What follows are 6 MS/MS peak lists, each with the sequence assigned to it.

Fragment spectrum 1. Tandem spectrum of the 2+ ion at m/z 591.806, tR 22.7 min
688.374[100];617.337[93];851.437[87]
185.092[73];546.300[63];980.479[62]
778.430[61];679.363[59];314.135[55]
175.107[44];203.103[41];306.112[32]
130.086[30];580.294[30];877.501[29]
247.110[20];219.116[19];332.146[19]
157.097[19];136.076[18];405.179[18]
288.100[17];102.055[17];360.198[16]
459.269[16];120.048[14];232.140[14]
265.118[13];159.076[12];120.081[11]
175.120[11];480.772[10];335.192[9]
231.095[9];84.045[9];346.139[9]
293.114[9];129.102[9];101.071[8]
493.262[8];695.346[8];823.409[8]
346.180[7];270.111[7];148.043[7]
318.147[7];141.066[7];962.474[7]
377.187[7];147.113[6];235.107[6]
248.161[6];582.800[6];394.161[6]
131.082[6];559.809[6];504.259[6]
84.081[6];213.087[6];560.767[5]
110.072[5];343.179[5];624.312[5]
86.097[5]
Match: TTEYAASVKGR (highly likely)
Intensity explained: 24%
Marked peaks:
Imm-E-H2O	84.05
Imm-K-NH3	84.08
Imm-E	102.06
Imm-Y	136.08
a2	175.11
y1	175.12
b2-H2O	185.09
b2	203.10
y2	232.14
b3-H2O	314.14
b3	332.15
int(TEY)	394.16
p-H2O 2+	582.80

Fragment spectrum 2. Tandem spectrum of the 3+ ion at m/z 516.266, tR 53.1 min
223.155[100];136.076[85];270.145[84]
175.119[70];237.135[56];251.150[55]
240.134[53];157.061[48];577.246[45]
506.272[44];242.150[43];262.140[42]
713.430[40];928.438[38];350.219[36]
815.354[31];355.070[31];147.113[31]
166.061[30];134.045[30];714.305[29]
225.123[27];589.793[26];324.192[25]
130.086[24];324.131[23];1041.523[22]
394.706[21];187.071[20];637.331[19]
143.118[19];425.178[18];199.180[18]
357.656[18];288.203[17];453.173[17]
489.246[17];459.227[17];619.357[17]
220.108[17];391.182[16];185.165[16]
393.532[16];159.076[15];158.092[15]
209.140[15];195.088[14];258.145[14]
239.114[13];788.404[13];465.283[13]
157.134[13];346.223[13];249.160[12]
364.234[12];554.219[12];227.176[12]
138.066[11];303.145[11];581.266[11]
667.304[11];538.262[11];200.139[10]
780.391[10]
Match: [+42.0106]-NLVHIITHGEEKD (almost certain)
Intensity explained: 40%
Marked peaks:
y1	134.05
b1	157.06
a2	242.15
y2	262.14
b2	270.15
int(HGE)	324.13
int(LVH)	350.22
y6 2+	357.66
int(HII)	364.23
y3	391.18
y10 3+	393.53
int(THGE)	425.18
int(HGEE)	453.17
int(HIIT)	465.28
b4-NH3	489.25
b4	506.27
y5	577.25
y10 2+	589.79
b5	619.36
y6	714.31
y7	815.35
y8	928.44
y9	1041.52

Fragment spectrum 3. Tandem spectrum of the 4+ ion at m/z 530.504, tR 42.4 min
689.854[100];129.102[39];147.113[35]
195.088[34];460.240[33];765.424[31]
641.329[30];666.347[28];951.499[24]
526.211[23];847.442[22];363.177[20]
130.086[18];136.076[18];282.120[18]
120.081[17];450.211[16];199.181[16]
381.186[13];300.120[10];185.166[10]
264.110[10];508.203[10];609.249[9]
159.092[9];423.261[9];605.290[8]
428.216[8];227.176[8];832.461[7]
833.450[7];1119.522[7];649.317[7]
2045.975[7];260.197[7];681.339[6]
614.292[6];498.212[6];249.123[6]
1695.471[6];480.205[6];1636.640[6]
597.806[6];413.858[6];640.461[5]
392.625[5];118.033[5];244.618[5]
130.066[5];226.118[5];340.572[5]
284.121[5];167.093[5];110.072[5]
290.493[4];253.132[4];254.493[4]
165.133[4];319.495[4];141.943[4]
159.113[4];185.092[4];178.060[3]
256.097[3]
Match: [+42.0106]-HSVC[+57.0215]TNPSDKWVQDYIK (almost certain)
Intensity explained: 55%
Marked peaks:
Imm-H	110.07
y1-H2O	129.10
y1-NH3	130.09
Imm-Y	136.08
y1	147.11
Imm-W	159.09
int(PS)	185.09
y2	260.20
int(PSD)	300.12
y3	423.26
int(PSDK)	428.22
y11 3+	460.24
a4	498.21
b4-H2O	508.20
b4	526.21
y9 2+	597.81
b5-H2O	609.25
int(PSDKW)	614.29
y10 2+	641.33
y5-NH3	649.32
y5	666.35
y11-NH3 2+	681.34
y11 2+	689.85
y7	951.50

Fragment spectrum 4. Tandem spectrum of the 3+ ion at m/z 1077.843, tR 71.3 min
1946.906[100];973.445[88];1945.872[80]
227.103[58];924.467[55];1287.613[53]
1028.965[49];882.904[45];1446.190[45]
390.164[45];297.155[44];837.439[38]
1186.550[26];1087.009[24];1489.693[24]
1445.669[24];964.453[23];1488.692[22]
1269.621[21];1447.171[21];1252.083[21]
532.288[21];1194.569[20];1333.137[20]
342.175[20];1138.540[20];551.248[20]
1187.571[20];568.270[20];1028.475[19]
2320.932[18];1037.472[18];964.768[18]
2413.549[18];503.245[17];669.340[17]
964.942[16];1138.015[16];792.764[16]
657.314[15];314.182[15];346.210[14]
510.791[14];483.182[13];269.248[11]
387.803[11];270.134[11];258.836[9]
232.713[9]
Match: AVGNPEYLNTVQPTC[+57.0215]VNSTFDSPAHWAQK (almost certain)
Intensity explained: 62%
Marked peaks:
int(PE)	227.10
a4	314.18
b4	342.18
y3	346.21
int(PEY)	390.16
int(PEYL)	503.25
y4	532.29
b6-NH3	551.25
b6	568.27
y5	669.34
y7	837.44
y8	924.47
y17-H2O 2+	964.45
y17-NH3 2+	964.94
y17 2+	973.45
y18-H2O 2+	1028.48
y18-NH3 2+	1028.97
y18 2+	1037.47
y19 2+	1087.01
y10	1186.55
y21 2+	1194.57
b12-NH3	1269.62
y11	1287.61
y25 2+	1445.67
y13	1488.69
y13 13C	1489.69
y17	1945.87

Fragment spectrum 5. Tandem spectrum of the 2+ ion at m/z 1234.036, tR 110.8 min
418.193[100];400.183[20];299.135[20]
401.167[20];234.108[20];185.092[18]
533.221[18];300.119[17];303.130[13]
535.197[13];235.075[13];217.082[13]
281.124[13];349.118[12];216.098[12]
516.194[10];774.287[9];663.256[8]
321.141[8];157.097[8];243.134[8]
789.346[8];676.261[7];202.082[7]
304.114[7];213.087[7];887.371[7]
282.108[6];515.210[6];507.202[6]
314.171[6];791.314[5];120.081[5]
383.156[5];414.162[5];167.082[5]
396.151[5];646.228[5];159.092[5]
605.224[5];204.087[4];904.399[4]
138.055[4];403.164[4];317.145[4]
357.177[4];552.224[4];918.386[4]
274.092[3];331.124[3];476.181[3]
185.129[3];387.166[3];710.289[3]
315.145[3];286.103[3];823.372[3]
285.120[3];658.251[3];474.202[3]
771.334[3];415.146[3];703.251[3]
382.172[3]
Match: M[+15.9949]SNWQGAIDSC[+57.0215]LEALELDPSNT (highly likely)
Intensity explained: 85%
Marked peaks:
int(PS-CO)	157.10
Imm-W	159.09
int(PS-H2O)	167.08
int(PS)	185.09
int(AI)	185.13
int(SN)	202.08
int(DP)	213.09
y2-H2O	216.10
y2-NH3	217.08
y2	234.11
b2	235.08
int(LE)	243.13
int(PSN-H2O)	281.12
int(DPS-H2O)	282.11
b3-CH4SO	285.12
int(PSN)	299.14
int(DPS)	300.12
y3-H2O	303.13
y3-NH3	304.11
int(LEA)	314.17
int(WQ)	315.15
y3	321.14
b3	349.12
int(GAID)	357.18
y4-H2O	400.18
y4-NH3	401.17
int(C[+57.0215]LE)	403.16
int(DPSN)	414.16
y4	418.19
int(C[+57.0215]LEA)	474.20
int(IDSC[+57.0215])	476.18
a4	507.20
y5-H2O	515.21
y5-NH3	516.19
y5	533.22
b4	535.20
b5-NH3	646.23
b5	663.26
b6-NH3	703.25
b7-NH3	774.29
b7	791.31
b8-NH3	887.37
b8	904.40

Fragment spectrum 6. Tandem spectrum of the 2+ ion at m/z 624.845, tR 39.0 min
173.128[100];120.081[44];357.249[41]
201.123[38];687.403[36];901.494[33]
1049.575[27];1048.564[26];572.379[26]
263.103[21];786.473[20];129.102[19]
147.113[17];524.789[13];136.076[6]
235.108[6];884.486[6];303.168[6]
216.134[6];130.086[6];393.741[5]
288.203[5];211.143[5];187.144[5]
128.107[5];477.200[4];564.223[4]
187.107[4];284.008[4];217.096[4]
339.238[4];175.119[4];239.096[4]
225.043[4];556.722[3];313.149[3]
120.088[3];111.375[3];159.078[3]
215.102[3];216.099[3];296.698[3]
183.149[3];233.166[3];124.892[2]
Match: SLFDVDSKPLK (almost certain)
Intensity explained: 86%
Marked peaks:
Imm-F	120.08
y1-H2O	129.10
y1-NH3	130.09
y1	147.11
a2	173.13
int(PL-CO)	183.15
int(DV-CO)	187.11
b2	201.12
int(PL)	211.14
int(DV)	215.10
int(SK)	216.13
int(FD-CO)	235.11
int(FD)	263.10
y3-H2O	339.24
y3	357.25
y7 2+	393.74
int(FDVD)	477.20
y9 2+	524.79
y5	572.38
y6	687.40
y7	786.47
y8	901.49
y9	1048.56
y9 13C	1049.58

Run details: The analysed material came from Homo sapiens. Precursors were fragmented using HCD.